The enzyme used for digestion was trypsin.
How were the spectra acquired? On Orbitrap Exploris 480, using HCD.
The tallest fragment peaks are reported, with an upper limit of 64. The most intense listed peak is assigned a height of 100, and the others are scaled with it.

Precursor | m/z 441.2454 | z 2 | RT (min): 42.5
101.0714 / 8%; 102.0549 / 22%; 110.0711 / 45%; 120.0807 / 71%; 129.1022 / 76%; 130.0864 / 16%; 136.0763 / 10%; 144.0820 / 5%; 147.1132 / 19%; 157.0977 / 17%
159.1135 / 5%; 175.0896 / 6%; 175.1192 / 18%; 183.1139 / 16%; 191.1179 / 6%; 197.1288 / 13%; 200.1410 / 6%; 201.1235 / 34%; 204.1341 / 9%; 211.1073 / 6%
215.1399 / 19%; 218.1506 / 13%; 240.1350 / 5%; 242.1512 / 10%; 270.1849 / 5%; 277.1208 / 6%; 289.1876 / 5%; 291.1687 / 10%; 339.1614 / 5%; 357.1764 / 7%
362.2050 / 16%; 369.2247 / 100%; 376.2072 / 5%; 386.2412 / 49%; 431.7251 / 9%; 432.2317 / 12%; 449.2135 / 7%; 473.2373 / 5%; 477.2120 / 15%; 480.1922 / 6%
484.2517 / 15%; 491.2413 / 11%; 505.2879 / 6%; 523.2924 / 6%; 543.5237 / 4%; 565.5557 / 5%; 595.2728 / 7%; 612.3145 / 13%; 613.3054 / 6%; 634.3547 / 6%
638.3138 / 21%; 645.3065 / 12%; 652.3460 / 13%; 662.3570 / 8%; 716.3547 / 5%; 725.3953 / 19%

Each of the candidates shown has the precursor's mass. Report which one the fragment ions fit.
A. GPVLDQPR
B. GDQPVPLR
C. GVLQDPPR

Option C: GVLQDPPR.

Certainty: 0.99
What each peak is:
101.0714 Q immonium
129.1022 a2
157.0977 b2
175.1192 y1
270.1849 b3
357.1764 int. LQD
369.2247 y3
484.2517 y4
612.3145 y5
725.3953 y6